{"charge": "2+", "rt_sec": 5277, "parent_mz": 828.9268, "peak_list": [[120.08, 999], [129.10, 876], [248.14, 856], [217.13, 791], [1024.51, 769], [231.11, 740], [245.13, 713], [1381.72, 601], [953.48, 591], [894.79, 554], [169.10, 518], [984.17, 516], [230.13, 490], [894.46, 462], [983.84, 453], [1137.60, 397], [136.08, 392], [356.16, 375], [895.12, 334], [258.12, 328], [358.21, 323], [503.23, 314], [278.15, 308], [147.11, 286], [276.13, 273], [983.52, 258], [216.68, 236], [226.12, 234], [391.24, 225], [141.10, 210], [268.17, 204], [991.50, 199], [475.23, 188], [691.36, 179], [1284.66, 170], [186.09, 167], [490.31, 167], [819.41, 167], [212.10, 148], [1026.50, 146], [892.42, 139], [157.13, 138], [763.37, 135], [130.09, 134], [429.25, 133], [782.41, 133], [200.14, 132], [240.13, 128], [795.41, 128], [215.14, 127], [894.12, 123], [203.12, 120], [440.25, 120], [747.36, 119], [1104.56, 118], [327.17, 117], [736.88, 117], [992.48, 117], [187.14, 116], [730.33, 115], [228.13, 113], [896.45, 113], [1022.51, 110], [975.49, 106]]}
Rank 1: QFPFLAGNYEVIMK
Certainty: near certain
Modifications: none
Formula: C79H117N17O20S
Explained intensity: 47%
Bond coverage: 11 of 13
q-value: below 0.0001
Source protein: DNA-directed RNA polymerase I subunit RPA1 (Polr1a, O35134)
Residues: 1043-1056
Precursor neutral mass: 1655.839 Da
Ion assignments: 147.11 is y1, 278.15 is y2, 391.24 is y3, 490.31 is y4, 782.41 is y6, 896.45 is y7, 953.48 is y8, 1024.51 is y9, 1137.60 is y10, 1284.66 is y11, 1381.72 is y12, 691.36 is y12(2+), 276.13 is b2, 129.10 is y1-H2O, 130.09 is y1-NH3, 258.12 is b2-H2O, 356.16 is b3-NH3, 503.23 is b4-NH3, 248.14 is a2, 358.21 is internal PFL, 429.25 is internal PFLA, 120.08 is imm F, 136.08 is imm Y

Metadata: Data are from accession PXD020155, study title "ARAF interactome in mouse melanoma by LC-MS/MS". Organism of origin: Mus musculus. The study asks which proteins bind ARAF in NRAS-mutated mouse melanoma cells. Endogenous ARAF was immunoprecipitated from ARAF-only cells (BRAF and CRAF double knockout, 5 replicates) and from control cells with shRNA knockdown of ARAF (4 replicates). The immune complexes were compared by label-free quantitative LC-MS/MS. Recorded for this sample: strain: NRAS-mutated mouse melanoma cells; material: cultured melanoma cells; medium: HAM F-12 with 10% fetal bovine serum; extract: anti-ARAF immunoprecipitation, on-bead tryptic digest. Protein cleavage by trypsin. Fragmentation was carried out by HCD, with Q Exactive HF-X as the instrument.